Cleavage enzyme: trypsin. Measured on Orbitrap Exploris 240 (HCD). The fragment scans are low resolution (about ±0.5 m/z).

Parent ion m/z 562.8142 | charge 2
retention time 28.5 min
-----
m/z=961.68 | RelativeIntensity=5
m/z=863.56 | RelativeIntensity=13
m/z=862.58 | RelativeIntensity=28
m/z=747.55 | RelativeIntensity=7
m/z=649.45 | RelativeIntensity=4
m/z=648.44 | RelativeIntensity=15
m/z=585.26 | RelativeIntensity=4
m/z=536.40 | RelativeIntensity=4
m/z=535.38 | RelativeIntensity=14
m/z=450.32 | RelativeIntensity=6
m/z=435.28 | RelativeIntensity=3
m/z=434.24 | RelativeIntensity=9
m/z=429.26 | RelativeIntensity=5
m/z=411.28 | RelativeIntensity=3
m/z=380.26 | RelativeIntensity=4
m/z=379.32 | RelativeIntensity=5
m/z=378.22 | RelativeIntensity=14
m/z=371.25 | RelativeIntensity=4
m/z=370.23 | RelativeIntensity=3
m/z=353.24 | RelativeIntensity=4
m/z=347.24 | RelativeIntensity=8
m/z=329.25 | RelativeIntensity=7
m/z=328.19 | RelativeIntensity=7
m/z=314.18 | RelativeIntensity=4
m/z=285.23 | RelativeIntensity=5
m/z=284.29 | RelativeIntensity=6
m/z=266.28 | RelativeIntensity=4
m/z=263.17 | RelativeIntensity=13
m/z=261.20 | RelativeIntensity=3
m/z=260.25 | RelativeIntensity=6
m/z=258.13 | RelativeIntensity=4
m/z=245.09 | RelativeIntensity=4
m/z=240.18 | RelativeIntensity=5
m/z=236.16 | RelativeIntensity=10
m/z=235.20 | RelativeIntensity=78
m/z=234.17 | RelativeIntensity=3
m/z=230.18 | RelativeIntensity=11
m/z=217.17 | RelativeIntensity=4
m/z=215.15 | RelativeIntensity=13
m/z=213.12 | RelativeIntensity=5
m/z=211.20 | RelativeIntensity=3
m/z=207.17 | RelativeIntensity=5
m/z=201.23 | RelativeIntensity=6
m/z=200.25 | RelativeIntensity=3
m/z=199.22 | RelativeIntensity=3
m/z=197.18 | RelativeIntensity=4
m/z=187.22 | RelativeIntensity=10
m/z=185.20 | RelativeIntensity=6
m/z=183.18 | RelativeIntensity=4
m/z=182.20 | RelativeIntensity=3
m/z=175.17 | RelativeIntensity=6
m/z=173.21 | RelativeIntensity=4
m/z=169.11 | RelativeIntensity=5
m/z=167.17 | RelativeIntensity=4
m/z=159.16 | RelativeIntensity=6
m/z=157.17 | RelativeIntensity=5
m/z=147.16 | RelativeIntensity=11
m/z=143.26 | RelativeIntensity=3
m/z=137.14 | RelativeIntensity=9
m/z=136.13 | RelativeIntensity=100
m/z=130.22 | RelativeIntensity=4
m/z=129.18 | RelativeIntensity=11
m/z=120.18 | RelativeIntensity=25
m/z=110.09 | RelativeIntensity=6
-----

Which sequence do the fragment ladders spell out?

The precursor sits at m/z 562.8142 with charge 2+, so the neutral mass is 1123.614 Da.

y ions, from the C-terminus, starting at water plus a proton (19.018):
y1 147.16: +128.14 = K/Q
y2 260.25: +113.09 = L/I
y3 347.24: +86.99 = S
y4 434.24: +87.00 = S
y5 535.38: +101.14 = T
y6 648.44: +113.06 = L/I
y7 747.55: +99.11 = V
y8 862.58: +115.03 = D
y9 961.68: +99.10 = V
Beyond the last y ion, up to the whole peptide (MH+): 162.94 = Y

Here is the b series, read from the N-terminus and starting from a proton (1.007):
b2 263.17: +262.16 = possibly D + F, or D + M(+15.99), or M + M, or V + Y
b3 378.22: +115.05 = D

The matching peptide is YVDVLTSSLK; 1123.612 Da is its calculated mass. The mass differences alone cannot distinguish L from I or K from Q.

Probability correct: 99%
Peak annotations: 147.16 -> y1 | 260.25 -> y2 | 347.24 -> y3 | 434.24 -> y4 | 535.38 -> y5 | 648.44 -> y6 | 747.55 -> y7 | 862.58 -> y8 | 961.68 -> y9 | 263.17 -> b2 | 378.22 -> b3 | 129.18 -> y1-H2O | 329.25 -> y3-H2O | 245.09 -> b2-H2O | 235.20 -> a2 | 379.32 -> b3 M+1 | 435.28 -> y4 M+1 | 536.40 -> y5 M+1 | 649.45 -> y6 M+1 | 863.56 -> y8 M+1